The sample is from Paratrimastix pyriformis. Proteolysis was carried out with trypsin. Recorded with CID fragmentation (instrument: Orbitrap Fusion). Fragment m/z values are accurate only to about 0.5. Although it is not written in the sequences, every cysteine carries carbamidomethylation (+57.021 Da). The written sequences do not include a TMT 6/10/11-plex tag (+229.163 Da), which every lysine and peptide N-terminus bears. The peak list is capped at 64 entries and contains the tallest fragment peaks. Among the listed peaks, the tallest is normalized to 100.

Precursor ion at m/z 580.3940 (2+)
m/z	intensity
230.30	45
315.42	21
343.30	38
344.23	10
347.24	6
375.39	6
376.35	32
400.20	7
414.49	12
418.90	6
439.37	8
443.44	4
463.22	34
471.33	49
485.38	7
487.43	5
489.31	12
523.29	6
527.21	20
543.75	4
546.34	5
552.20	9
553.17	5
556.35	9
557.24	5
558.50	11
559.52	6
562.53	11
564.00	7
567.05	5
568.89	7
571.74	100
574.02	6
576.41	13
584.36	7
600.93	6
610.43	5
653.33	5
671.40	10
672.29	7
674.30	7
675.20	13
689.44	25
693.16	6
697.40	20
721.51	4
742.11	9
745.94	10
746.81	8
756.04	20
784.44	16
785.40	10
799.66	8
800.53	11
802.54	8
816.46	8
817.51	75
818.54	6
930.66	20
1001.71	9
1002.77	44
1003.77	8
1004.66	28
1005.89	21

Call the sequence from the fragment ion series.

The precursor ion at m/z 580.3940 carries charge 2+, so its neutral mass is 1158.773 Da.

y fragments, read from the C-terminus, starting with one water and one proton (19.018):
y1 376.35: +357.33 = K(+229.16)
y2 489.31: +112.96 = L/I
y3 576.41: +87.10 = S
y4 689.44: +113.03 = L/I
y(n) 817.51: +128.07 = tentatively Q, or A + G, order unknown
From the final y ion to the whole peptide (MH+): 342.27 = L/I with the terminal +229.16

From the N-terminus, the b series, with one proton (1.007) as its origin:
b1 343.30: +342.29 = L/I with the terminal +229.16
b2 414.49: +71.19 = A
b3 471.33: +56.84 = G
b4 584.36: +113.03 = L/I
b5 671.40: +87.04 = S
b6 784.44: +113.04 = L/I
From the last b ion up to MH+ less water: 357.33 = K(+229.16)

The sequence assigned to this spectrum is IAGLSIK, and its computed mass is 1158.774 Da. Note that the steps do not separate L from I.

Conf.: confident
What each peak is: [(315.42, "a1"), (343.30, "b1"), (376.35, "y1"), (414.49, "b2"), (443.44, "a3"), (471.33, "b3"), (489.31, "y2"), (571.74, "p-H2O++"), (576.41, "y3"), (584.36, "b4"), (653.33, "b5-H2O"), (671.40, "b5"), (689.44, "y4"), (784.44, "b6"), (785.40, "b6 isotope"), (800.53, "y6-NH3"), (817.51, "y6"), (818.54, "y6 isotope")]